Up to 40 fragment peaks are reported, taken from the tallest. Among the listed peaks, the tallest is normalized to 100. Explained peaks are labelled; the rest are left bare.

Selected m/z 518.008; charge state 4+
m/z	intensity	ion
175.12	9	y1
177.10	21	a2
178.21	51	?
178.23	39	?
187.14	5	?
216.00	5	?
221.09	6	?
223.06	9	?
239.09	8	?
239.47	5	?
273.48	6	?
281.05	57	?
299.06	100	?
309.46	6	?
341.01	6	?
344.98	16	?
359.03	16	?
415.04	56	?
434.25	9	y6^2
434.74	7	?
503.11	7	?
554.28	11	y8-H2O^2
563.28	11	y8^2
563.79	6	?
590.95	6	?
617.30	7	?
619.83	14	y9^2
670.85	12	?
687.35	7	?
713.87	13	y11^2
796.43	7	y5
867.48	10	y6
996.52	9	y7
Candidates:
#1 GFQYFSTLEEAEK[GG]HLR	90%
Modifications: a diglycine remnant of ubiquitin on K13
Formula: C93H137N25O29
Calculated monoisotopic mass: 2068.0014 Da
Source protein: Sodium-independent sulfate anion transporter (SLC26A11, Q86WA9)
Protein positions: 566-581
Protein's organism: Homo sapiens
Order not shown by the fragments: G1-F5, S6-T7, E12-L15

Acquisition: The biological material was derived from Homo sapiens. Sample conditions: strain: HEK293T; material: cells; genotype: mysterin RING finger and RZ finger mutant (H4014N/H4509A) overexpression; extract: K-ε-GG ubiquitin remnant peptide enrichment. Protease for the digest: trypsin. Spectra from Orbitrap Fusion Lumos, fragmentation method HCD.